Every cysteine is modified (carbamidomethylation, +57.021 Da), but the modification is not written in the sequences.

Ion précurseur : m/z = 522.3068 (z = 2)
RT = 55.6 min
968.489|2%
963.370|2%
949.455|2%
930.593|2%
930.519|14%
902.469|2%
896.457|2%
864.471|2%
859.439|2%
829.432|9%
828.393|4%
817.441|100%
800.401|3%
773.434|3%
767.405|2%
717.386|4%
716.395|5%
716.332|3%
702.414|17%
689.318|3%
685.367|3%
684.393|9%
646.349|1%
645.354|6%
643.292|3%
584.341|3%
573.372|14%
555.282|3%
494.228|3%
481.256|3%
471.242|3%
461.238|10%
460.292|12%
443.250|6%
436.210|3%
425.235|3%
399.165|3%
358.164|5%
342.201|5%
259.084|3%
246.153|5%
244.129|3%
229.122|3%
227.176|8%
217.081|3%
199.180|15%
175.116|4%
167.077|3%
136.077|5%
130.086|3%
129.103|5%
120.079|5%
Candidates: {"LLDELTLAR": "99%"}
Molecular formula: C46H82N12O15
Intensity explained: 64%
Bond coverage: 8 of 8
Order not shown by the fragments: none
Matched peaks: 175.116 = y1; 199.180 = a2; 227.176 = b2; 246.153 = y2; 342.201 = b3; 443.250 = a4; 460.292 = y4; 471.242 = b4; 573.372 = y5; 584.341 = b5; 684.393 = y6-H2O; 685.367 = b6; 702.414 = y6; 800.401 = y7-NH3; 817.441 = y7; 930.519 = y8

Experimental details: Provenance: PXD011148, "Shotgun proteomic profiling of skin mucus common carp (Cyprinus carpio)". The origin of the sample is Cyprinus carpio. The digesting enzyme was trypsin. MS/MS acquired on TripleTOF 5600.